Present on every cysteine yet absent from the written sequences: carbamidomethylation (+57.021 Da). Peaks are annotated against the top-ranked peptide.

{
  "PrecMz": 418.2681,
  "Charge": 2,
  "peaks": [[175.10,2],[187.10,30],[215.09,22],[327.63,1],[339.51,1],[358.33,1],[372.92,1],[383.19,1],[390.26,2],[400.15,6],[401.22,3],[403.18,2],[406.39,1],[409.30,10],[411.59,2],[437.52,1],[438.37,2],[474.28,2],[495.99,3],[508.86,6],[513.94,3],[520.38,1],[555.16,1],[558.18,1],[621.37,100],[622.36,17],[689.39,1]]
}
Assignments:
| m/z | ion |
|---|---|
| 187.10 | a2+ |
| 215.09 | b2+ |
| 409.30 | precursor-H2O++ |
| 621.37 | y5+ |
| 622.36 | y5+ 13C |
| 689.39 | b6+ |
Possible identities:
- TIFTLLK (low)
- LTTFILK (low)

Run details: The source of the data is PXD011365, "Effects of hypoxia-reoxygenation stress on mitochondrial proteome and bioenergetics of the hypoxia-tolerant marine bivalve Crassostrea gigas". Material from Magallana gigas was analysed. Recorded for this sample: material: gill mitochondria; extract: phosphoprotein-enriched mitochondrial proteins. The protease used was trypsin. Expect fragment mass errors of up to 0.5 m/z.